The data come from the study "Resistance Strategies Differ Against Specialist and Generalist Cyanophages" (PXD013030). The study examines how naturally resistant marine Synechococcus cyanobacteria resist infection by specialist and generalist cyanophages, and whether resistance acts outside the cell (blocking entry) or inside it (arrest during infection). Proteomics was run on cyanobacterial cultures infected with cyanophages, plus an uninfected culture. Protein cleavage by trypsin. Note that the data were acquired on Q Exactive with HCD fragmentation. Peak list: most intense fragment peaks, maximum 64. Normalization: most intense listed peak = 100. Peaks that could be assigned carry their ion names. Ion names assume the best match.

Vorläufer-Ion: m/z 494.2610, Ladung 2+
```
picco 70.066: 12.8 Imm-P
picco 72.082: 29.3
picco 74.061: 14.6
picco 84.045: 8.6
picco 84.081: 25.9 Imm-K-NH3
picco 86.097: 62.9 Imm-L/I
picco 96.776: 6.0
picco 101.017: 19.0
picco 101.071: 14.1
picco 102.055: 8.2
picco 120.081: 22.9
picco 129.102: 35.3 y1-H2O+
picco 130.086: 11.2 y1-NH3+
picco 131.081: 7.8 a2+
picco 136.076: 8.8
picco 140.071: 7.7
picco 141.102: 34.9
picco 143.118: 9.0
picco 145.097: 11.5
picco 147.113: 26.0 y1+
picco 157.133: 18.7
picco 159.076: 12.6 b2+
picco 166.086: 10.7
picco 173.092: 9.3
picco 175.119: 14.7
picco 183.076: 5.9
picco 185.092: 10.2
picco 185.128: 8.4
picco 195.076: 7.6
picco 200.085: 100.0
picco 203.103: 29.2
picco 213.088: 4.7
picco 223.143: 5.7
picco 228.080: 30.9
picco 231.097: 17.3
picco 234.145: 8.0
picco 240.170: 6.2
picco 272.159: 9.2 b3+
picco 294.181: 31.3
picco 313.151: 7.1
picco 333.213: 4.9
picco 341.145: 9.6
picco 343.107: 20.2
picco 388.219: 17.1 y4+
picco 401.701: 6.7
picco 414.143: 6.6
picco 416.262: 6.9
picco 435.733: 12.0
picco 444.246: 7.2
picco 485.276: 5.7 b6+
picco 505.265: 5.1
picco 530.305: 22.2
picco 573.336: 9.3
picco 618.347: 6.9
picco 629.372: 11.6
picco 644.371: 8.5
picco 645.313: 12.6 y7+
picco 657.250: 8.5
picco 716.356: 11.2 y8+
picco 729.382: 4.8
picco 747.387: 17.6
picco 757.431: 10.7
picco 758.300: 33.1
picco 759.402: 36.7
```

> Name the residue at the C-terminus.
K, that is, lysine.

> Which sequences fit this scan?
SALAAADPSGK, probability 99%

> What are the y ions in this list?
y1, y4, y7 and y8.